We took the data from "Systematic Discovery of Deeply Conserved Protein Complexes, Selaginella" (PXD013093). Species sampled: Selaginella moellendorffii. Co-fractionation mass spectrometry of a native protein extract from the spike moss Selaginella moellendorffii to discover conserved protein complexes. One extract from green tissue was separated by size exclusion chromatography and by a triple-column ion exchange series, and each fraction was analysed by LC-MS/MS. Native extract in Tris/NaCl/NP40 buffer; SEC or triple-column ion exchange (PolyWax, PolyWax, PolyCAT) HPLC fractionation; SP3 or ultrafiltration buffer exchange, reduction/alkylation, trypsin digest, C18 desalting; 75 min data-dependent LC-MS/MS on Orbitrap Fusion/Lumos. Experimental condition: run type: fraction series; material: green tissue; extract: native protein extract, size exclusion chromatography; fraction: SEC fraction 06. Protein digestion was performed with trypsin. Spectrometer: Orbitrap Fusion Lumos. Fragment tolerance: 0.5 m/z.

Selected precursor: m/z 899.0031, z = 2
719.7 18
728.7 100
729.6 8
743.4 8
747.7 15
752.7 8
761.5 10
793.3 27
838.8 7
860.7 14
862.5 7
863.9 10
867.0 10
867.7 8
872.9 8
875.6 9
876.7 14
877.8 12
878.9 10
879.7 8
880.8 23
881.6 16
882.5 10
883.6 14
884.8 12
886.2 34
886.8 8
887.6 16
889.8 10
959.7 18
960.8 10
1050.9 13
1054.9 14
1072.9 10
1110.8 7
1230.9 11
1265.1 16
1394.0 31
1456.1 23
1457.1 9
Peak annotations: y15^2+ (728.7), y7 (747.7), y16^2+ (793.3), b9 (838.8), y8 (860.7), y9 (959.7), y9 isotope (960.8), b11 (1050.9), y10 (1072.9), y12 (1230.9), y15 (1456.1), y15 isotope (1457.1)
Shortlist:
* LVEPAGGTIVIDGVDITK 90%
Modified residues: none
Chemical formula: C80H137N19O27
Matched intensity: 42%
Backbone bonds with an ion: 7 of 17
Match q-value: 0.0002
Observed mass: 1795.992 Da